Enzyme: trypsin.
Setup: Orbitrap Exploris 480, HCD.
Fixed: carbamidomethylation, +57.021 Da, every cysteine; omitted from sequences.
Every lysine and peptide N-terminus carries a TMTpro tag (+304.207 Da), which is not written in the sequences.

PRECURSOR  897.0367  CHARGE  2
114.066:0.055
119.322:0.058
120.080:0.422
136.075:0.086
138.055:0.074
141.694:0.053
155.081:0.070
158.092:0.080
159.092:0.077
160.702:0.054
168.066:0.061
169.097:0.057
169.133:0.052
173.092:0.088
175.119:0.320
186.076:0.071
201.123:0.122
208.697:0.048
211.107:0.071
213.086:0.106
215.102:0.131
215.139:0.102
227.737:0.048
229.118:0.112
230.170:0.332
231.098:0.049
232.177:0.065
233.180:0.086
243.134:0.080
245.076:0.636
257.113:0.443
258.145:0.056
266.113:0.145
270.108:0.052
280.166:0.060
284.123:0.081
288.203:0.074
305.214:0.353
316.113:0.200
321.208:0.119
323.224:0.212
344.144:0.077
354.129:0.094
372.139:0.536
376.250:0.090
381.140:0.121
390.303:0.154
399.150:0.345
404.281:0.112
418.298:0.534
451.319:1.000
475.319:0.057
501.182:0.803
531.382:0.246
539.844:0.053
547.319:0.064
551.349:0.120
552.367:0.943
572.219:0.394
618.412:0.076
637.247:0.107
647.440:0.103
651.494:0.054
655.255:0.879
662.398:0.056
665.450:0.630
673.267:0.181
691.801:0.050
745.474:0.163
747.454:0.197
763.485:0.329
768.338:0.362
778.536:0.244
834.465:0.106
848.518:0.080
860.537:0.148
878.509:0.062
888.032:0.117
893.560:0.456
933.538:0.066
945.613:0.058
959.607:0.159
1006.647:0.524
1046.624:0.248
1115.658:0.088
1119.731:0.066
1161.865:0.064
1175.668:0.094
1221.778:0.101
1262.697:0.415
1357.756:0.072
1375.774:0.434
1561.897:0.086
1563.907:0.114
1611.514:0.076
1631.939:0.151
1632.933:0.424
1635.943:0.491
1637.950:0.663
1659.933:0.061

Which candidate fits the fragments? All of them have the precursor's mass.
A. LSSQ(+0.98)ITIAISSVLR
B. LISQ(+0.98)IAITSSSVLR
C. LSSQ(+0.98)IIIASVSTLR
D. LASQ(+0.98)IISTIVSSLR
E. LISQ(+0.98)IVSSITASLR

Answer: E, LISQ(+0.98)IVSSITASLR.

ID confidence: almost certain, 99%
Peak labels:
mz,ion
158.092,y1-NH3
175.119,y1
288.203,y2
305.214,whole tag
390.303,a1
418.298,b1
531.382,b2
547.319,y5
618.412,b3
747.454,b4
834.465,y8
860.537,b5
888.032,parent-H2O++
933.538,y9
959.607,b6
1115.658,b8-H2O
1175.668,y11
1262.697,y12
1357.756,y13-H2O
1375.774,y13